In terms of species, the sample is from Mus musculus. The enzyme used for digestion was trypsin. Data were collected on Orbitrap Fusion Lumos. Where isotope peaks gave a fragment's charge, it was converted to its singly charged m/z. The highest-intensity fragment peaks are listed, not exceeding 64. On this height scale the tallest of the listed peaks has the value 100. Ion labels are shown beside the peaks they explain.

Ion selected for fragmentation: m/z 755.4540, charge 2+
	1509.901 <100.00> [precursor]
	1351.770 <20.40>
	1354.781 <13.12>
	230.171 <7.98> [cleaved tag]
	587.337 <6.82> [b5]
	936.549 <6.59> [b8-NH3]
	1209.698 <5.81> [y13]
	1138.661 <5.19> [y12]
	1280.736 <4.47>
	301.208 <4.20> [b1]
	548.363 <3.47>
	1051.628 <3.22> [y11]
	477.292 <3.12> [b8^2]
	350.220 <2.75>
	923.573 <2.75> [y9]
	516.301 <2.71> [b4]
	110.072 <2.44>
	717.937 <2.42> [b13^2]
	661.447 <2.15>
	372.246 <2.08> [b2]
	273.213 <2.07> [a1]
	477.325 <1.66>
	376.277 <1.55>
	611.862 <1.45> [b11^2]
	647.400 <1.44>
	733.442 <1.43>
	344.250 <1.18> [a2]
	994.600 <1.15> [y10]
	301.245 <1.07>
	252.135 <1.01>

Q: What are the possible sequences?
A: [+229.1629]-AASGAPLRPATVLG
P(correct): 0.99

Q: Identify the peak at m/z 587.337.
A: The ion observed at m/z 587.337 is b5. It represents the first 5 residues (AASGA), charge 1+.

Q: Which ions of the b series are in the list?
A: b1, b2, b4, b5, b8, b11 and b13.

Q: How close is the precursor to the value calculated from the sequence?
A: The m/z should be 755.4512 in theory, so the error is +3.8 ppm.